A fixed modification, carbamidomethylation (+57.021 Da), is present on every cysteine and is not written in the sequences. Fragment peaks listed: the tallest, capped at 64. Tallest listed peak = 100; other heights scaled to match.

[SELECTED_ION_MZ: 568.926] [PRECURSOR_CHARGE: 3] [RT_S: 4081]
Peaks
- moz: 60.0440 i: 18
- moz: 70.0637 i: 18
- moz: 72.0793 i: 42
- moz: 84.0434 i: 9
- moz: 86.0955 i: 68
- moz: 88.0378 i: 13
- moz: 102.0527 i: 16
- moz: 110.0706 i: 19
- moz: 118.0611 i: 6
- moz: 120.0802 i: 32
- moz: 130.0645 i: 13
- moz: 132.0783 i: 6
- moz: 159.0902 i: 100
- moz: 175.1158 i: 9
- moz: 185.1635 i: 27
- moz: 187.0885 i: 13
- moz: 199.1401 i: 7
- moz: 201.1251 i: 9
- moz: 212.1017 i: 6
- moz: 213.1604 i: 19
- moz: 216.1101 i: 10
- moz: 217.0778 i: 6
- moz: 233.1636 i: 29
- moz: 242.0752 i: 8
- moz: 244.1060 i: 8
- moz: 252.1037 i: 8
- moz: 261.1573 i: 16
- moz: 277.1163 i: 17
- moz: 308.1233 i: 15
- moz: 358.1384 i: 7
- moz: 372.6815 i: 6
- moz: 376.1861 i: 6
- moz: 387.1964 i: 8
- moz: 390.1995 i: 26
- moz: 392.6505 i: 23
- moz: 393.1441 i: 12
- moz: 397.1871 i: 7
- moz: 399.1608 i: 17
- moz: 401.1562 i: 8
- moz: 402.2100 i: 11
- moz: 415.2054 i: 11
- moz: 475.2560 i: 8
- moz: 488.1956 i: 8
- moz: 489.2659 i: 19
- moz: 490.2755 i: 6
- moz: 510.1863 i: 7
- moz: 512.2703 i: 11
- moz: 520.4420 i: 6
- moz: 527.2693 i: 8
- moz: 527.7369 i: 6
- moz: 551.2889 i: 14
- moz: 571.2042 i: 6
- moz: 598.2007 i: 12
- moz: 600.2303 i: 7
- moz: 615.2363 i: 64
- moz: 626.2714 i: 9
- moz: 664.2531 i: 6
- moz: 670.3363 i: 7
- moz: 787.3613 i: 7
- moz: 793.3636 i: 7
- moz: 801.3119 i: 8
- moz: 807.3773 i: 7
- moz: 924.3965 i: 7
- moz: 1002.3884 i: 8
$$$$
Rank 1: LFEVVDSGGWSEHNE
Confidence: 0.99
Not ruled out: none close
Modifications: none; Formula: C75H105N19O27; Matched intensity: 64%; Backbone bonds with an ion: 7 of 14; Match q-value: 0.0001; Protein: DUF2267 domain-containing protein (HFX_1777, I3R5H2); Protein positions: 127-141; Protein's organism: Haloferax mediterranei; Precursor neutral mass: 1703.756 Da; Order not shown by the fragments: L1-F2, V5-D6, S7-G9, S11-E12, H13-E15
Peak labels:
60.0440 S immonium
72.0793 V immonium
84.0434 E-H2O immonium
86.0955 L/I immonium
88.0378 D immonium
110.0706 H immonium
120.0802 F immonium
159.0902 W immonium
216.1101 internal GW-CO
233.1636 a2
244.1060 internal GW
261.1573 b2
277.1163 internal FE
308.1233 y5^2
376.1861 internal FEV
390.1995 b3
392.6505 y6-NH3^2
399.1608 y3
401.1562 y6^2
475.2560 internal FEVV
489.2659 b4
510.1863 y4-H2O
598.2007 y5-NH3
600.2303 y11-NH3^2
615.2363 y5
801.3119 y6
1002.3884 y9

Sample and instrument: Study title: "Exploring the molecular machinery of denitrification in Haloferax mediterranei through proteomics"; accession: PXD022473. Origin (species): Haloferax mediterranei ATCC 33500. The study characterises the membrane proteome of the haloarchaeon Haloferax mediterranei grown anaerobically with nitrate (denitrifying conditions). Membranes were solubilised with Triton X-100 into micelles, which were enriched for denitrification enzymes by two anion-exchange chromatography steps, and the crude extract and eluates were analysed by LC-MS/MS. Membrane pellet solubilised with Triton X-100, enriched by DEAE-Sepharose then Q-Sepharose; TCA precipitation, reduction, alkylation, trypsin in-solution digestion, C18 desalting; Agilent 1290 LC with AdvanceBio peptide mapping column, 6550 QTOF, positive ESI, Auto MS/MS top 20. The sample: strain: R-4 (ATCC 33500); material: membrane fraction (detergent micelles); genotype: wild type; treatment: anaerobic with 50 mM nitrate (denitrifying); time: 6 days anaerobic incubation; medium: 20% salt water with 0.5% yeast extract; extract: Triton X-100 solubilised membrane proteins; method: reversed-phase peptide LC, positive ESI QTOF, Auto MS/MS. The digesting enzyme was trypsin. For these spectra the fragmentation method was CID.